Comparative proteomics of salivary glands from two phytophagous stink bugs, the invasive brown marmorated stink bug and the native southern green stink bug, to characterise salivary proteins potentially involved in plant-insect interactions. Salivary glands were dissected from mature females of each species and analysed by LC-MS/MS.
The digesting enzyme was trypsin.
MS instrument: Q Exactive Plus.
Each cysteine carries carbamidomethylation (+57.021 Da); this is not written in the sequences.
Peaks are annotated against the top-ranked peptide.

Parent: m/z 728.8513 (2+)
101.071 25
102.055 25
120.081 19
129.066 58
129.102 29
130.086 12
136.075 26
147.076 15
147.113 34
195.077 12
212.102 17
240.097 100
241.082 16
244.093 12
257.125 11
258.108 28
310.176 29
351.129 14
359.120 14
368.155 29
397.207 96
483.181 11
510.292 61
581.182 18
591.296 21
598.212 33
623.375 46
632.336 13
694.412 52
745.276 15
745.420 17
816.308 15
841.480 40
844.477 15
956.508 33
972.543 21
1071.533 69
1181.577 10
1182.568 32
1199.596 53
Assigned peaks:
147.113 → y1 +K
310.176 → y2 +Y
397.207 → y3 +S
510.292 → y4 +L
623.375 → y5 +L
694.412 → y6 +A
841.480 → y7 +F
956.508 → y8 +D
1071.533 → y9 +D
1199.596 → y10 +Q
258.108 → b2 +EQ
129.102 → y1-H2O
130.086 → y1-NH3
1181.577 → y10-H2O
1182.568 → y10-NH3
591.296 → y10-H2O++
240.097 → b2-H2O
241.082 → b2-NH3
368.155 → b3-H2O
483.181 → b4-H2O
598.212 → b5-H2O
745.276 → b6-H2O
816.308 → b7-H2O
102.055 → a1
244.093 → internal QD
257.125 → internal QQ
359.120 → internal QDD
101.071 → immonium Q
120.081 → immonium F
136.075 → immonium Y
Sequence: EQQDDFALLSYK 0.99
Mods: none
Formula: C65H97N15O23
Monoisotopic mass: 1455.6882 Da
Matched intensity: 83%
Bonds covered: 10 of 11
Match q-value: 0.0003